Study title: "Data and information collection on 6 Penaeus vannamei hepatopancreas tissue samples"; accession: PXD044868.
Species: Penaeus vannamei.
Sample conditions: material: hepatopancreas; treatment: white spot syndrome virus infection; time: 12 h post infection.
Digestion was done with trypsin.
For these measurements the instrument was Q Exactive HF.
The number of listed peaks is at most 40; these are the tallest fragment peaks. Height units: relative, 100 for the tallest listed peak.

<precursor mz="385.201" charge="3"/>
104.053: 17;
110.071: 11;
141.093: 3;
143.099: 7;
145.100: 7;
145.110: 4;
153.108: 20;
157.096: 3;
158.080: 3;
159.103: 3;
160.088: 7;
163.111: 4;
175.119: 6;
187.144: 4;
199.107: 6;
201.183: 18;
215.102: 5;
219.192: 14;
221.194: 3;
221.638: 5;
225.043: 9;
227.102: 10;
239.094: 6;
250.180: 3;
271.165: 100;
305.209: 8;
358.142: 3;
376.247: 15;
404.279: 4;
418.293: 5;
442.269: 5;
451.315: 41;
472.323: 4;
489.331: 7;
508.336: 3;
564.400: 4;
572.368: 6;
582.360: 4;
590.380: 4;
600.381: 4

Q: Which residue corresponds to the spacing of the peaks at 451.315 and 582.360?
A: It works out to 131.045, which fits methionine (M) (residue mass 131.040).

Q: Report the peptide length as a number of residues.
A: Number of residues: 7.

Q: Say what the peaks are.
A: 451.315 = y1, 582.360 = y2, 215.102 = b2, 104.053 = imm. M

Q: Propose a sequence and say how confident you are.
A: VDMPEMK(+304.21) [fairly high]

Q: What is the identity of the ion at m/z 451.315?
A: The peak at m/z 451.315 belongs to y1, i.e. the last residue (K), charge 1+.

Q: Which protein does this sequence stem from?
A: Uncharacterized protein (C7M84_008331, A0A3R7QAY8), residues 14 to 20.

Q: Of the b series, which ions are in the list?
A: b2.